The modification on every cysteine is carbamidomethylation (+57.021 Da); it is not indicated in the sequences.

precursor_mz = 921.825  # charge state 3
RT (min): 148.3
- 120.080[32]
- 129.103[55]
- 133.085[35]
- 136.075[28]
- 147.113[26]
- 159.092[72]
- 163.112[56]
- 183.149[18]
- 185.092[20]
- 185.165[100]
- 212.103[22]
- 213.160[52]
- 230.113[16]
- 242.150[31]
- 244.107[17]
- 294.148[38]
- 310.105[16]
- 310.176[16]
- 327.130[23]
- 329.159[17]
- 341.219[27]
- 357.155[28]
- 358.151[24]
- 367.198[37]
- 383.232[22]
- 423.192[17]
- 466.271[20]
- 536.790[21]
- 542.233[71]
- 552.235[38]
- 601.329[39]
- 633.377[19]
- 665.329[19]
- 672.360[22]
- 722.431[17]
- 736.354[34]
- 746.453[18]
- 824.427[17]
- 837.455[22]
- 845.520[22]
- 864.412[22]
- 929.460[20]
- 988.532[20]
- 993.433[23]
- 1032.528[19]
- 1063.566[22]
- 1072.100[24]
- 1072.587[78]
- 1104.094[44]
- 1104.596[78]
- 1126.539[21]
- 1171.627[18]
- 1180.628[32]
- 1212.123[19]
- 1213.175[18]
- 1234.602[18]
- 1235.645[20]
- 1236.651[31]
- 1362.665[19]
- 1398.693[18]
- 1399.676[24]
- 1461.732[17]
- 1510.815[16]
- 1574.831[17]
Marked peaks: y1 (147.113), y2 (294.148), y3 (423.192), y4 (552.235), y5 (665.329), y6 (736.354), y7 (864.412), y10 (1234.602), y11 (1362.665), y12 (1461.732), y13 (1574.831), y19^2 (1104.094), y21^2 (1212.123), b2 (213.160), b3 (341.219), b22^2 (1235.645), y1-H2O (129.103), y6-CH4SO (672.360), y8-CH4SO (929.460), y13-CH4SO (1510.815), y19-CH4SO^2 (1072.100), a2 (185.165), internal PATL (383.232), internal PATLLH (633.377), y19^2 iso1 (1104.596)
Proposed sequence: VLQTDPATLLHLVQQLEQALEEM(+15.99)K
ID confidence: 99%
Also possible: n/a
Share of listed intensity explained: 42%; Protein match: COMM domain-containing protein 2 (COMMD2, Q86X83); Taxon: Homo sapiens; Neutral mass: 2762.453 Da

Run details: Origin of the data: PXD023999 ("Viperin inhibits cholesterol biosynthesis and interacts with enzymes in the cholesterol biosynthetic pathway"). Sample source (organism): Homo sapiens. Recorded for this sample: strain: HEK293T; material: cells; genotype: 3x-FLAG-viperin overexpression; treatment: anti-FLAG pull-down; extract: anti-FLAG immunoprecipitation. Cleavage enzyme: trypsin. The fragmentation method was HCD, and the measurements were made on Orbitrap Fusion.